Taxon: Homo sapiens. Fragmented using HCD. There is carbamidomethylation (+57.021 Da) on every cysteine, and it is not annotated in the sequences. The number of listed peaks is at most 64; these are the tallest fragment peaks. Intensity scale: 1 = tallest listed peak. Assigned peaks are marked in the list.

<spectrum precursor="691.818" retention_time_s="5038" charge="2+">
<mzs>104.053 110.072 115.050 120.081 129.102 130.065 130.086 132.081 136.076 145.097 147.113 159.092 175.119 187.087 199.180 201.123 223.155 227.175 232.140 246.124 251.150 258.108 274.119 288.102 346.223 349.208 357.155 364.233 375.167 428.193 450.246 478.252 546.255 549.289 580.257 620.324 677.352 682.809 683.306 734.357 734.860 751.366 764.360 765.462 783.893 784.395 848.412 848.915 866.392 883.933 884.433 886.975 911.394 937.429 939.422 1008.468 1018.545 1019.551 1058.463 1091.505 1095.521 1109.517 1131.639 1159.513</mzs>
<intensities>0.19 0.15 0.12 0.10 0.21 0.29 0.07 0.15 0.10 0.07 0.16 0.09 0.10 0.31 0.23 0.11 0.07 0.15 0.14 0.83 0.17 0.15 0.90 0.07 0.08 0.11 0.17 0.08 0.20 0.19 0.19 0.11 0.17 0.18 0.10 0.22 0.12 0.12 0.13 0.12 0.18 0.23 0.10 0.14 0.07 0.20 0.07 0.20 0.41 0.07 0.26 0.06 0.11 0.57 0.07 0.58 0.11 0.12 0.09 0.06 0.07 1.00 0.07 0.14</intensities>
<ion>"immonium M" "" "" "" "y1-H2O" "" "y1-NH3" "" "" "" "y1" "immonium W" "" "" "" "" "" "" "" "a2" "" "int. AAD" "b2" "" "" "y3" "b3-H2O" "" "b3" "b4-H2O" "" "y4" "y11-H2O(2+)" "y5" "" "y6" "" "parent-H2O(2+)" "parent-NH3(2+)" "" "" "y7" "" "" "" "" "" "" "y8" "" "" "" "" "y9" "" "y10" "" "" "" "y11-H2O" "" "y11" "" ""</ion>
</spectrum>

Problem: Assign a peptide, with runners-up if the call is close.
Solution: SWTAADMAAQ[Deamidated]TTK, firm

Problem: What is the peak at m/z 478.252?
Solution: Assignment for m/z 478.252: y4, i.e. the last 4 residues (QTTK), charge 1+.

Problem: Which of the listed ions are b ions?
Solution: b2 and b3.

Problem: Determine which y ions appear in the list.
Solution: y1, y3, y4, y5, y6, y7, y8, y9, y10 and y11.